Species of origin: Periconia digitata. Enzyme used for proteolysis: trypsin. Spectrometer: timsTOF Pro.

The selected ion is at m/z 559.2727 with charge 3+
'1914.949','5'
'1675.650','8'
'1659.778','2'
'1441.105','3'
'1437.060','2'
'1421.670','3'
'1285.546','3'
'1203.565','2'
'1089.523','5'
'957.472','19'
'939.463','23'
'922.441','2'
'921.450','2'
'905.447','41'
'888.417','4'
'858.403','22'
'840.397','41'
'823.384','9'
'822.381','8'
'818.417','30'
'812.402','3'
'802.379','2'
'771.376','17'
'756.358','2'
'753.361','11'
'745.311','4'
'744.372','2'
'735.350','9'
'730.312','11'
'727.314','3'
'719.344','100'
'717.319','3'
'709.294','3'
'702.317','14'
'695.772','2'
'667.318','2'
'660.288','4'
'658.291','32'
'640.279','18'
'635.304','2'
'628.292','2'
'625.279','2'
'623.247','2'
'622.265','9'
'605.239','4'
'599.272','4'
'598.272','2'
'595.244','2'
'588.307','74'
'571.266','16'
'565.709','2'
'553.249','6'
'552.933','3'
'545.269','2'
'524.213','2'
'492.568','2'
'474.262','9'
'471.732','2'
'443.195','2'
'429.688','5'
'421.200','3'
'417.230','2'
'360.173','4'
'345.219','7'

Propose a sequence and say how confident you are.
QHGFTSISVMNEVAR (confidence 0.95)

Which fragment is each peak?
345.22 (y3), 360.17 (y6^2+), 421.20 (b8-NH3^2+), 474.26 (y4), 553.25 (b5-H2O), 571.27 (b5), 588.31 (y5), 640.28 (b6-H2O), 658.29 (b6), 702.32 (y6-NH3), 719.34 (y6), 753.36 (b7-H2O), 771.38 (b7), 818.42 (y7), 840.40 (b8-H2O), 858.40 (b8), 888.42 (y8-NH3), 905.45 (y8), 939.46 (b9-H2O), 957.47 (b9)

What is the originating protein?
Uncharacterized protein (PDIGIT_LOCUS8130, A0A9W4UGS7), residues 90 to 104.

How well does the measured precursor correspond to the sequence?
Calculation gives m/z 559.2789, hence an error of -11.0 ppm.

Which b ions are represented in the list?
b5, b6, b7, b8 and b9.